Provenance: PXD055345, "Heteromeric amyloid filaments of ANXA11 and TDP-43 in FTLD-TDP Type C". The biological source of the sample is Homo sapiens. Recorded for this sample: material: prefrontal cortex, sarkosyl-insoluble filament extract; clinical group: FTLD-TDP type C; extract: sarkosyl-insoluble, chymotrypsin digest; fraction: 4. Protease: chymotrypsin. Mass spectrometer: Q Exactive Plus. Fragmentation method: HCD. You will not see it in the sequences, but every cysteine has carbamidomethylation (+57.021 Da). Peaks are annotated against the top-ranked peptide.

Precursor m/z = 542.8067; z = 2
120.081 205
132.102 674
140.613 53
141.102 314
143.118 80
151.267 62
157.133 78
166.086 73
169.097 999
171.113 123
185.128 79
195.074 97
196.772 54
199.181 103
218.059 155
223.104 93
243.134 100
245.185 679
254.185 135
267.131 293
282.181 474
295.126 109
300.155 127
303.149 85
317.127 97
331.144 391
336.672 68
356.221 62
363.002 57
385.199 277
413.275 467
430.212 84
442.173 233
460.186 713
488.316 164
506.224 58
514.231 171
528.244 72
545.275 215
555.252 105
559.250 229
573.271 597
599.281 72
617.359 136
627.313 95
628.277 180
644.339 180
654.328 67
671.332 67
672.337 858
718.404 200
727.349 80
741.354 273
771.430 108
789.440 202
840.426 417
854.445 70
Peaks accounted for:
mz,ion
132.102,y1
141.102,PA-CO internal
143.118,GL-CO internal
157.133,AL-CO internal
169.097,PA internal
171.113,GL internal
185.128,AL internal
218.059,b2
243.134,LE internal
245.185,y2
282.181,PAL internal
300.155,GLE internal
303.149,a3
331.144,b3
413.275,y4
442.173,b4-H2O
460.186,b4
545.275,a5
573.271,b5
644.339,a6
654.328,b6-H2O
672.337,b6
840.426,b8
Peptide call: CGLEIVPALL (prob. 99%)
Molecular formula: C49H85N11O14S | Calculated monoisotopic mass: 1083.5998 Da | Source protein: Fructosamine-3-kinase (FN3K, Q9H479) | Neutral mass: 1083.599 Da